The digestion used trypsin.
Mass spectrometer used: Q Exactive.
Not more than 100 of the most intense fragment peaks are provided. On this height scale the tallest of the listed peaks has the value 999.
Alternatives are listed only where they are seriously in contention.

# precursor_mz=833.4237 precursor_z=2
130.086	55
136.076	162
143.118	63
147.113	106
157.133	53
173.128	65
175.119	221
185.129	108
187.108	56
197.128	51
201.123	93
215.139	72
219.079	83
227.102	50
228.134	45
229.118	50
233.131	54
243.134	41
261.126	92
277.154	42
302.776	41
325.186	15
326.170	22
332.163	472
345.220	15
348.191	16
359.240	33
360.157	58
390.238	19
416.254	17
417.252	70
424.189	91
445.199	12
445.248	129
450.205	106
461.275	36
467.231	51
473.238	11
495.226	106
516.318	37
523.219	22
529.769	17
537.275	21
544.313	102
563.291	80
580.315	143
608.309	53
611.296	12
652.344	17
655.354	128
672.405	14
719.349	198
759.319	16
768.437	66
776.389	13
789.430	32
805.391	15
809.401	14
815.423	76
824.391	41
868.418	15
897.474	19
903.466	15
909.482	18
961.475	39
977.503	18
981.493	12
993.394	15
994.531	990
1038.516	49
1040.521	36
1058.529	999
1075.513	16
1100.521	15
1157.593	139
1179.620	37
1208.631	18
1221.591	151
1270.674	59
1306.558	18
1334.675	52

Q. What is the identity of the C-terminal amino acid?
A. R, that is, arginine.

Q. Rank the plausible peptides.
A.
#1 LAM[+15.9949]LYPEIPAM[+15.9949]QTR 99%

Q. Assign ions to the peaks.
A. y9 at 1058.53, y9-64 at 994.53, b3 at 332.16, y1 at 175.12, y6 at 719.35, Y immonium at 136.08, y10 at 1221.59, a5 at 580.32, y10-64 at 1157.59, b4 at 445.25, y6-64 at 655.35, b2 at 185.13, internal-AM[+15.9949]LY at 495.23, b5-64 at 544.31, internal-M[+15.9949]L at 261.13, internal-M[+15.9949]LY at 424.19, internal-AM[+15.9949] at 219.08, internal-EI-28 at 215.14, a4 at 417.25, y7-64 at 768.44, y11-64 at 1270.67, internal-M[+15.9949]L-28 at 233.13, a2 at 157.13, b5 at 608.31, y11 at 1334.68, internal-PE at 227.10, internal-LY at 277.15, internal-EI at 243.13, y8 at 961.48, y9-18 at 1040.52, y8-64 at 897.47, y9^2 at 529.77, y10^2 at 611.30

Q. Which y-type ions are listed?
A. y1, y6, y8, y9, y10 and y11.

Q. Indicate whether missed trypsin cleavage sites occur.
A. The peptide contains none.